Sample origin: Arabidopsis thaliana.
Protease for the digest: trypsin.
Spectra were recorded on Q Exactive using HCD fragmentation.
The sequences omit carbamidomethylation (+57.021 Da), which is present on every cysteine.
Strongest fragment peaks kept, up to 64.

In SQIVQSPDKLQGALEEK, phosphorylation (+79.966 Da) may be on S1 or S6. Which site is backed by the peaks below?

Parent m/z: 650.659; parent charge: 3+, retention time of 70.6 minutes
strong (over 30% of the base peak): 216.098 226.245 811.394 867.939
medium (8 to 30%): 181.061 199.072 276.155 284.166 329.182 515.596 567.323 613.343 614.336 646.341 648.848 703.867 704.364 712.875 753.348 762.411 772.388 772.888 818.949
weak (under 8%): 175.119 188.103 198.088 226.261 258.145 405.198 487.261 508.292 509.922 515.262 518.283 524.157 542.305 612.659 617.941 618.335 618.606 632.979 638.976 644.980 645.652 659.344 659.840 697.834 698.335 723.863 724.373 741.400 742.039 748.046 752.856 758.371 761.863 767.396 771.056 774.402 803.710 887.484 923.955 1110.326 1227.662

Agreement with b2 at 216.098, y14^2 at 811.394 and y15^2 at 867.939 is found for S6 but not for S1. The modification is on S6: SQIVQS[Phospho]PDKLQGALEEK.

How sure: secure
Annotation: {"188.103": "a2", "198.088": "b2-H2O", "199.072": "b2-NH3", "216.098": "b2", "258.145": "y2-H2O", "276.155": "y2", "329.182": "b3", "405.198": "y3", "508.292": "y9^2", "518.283": "y4", "614.336": "y11^2", "644.980": "precursor-NH3^3", "646.341": "y6", "648.848": "y12-H3PO4^2", "697.834": "y12^2", "698.335": "y12^2 13C", "712.875": "y13-H3PO4^2", "752.856": "y13-H2O^2", "753.348": "y13-NH3^2", "761.863": "y13^2", "762.411": "y14-H3PO4^2", "774.402": "y7", "811.394": "y14^2", "818.949": "y15-H3PO4^2", "867.939": "y15^2", "887.484": "y8", "1227.662": "y11"}